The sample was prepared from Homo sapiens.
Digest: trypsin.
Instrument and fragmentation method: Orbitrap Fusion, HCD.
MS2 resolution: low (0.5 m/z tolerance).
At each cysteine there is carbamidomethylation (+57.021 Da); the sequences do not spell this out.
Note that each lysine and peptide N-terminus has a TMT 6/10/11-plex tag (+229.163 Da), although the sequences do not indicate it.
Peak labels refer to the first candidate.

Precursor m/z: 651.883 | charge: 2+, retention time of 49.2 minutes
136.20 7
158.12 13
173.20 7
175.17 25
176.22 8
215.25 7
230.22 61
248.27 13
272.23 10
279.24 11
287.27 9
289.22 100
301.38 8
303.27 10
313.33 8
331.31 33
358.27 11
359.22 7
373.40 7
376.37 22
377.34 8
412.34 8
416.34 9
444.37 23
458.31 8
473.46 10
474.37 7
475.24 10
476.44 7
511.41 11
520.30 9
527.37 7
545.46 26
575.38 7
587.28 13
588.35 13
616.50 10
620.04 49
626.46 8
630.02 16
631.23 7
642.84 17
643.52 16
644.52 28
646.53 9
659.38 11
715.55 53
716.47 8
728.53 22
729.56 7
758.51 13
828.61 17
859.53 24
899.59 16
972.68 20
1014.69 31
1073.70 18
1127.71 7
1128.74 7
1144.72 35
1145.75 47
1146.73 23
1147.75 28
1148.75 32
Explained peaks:
m/z 175.17: y(1)
m/z 289.22: y(3)
m/z 475.24: y(5)
m/z 588.35: y(6)
m/z 659.38: y(7)
m/z 758.51: y(8)
m/z 859.53: y(9)
m/z 972.68: y(10)
m/z 331.31: b(1)
m/z 444.37: b(2)
m/z 545.46: b(3)
m/z 644.52: b(4)
m/z 715.55: b(5)
m/z 828.61: b(6)
m/z 899.59: b(7)
m/z 1014.69: b(8)
m/z 1128.74: b(10)
m/z 158.12: y(1)-17
m/z 215.25: y(2)-17
m/z 272.23: y(3)-17
m/z 458.31: y(5)-17
m/z 527.37: b(3)-18
m/z 626.46: b(4)-18
m/z 303.27: a(1)
m/z 416.34: a(2)
m/z 616.50: a(4)
m/z 642.84: parent-18(2+)
m/z 716.47: b(5) isotope
Interpretation: TITVALADGGR
Confidence in the match: 0.99
Close rivals: none in contention
Monoisotopic mass: 1301.7506 Da; Matched intensity: 49%; From protein: Alanine--tRNA ligase, cytoplasmic (AARS1, P49588); Position in protein: 304-314; Protein's organism: Homo sapiens; Residues whose order the peaks leave open: none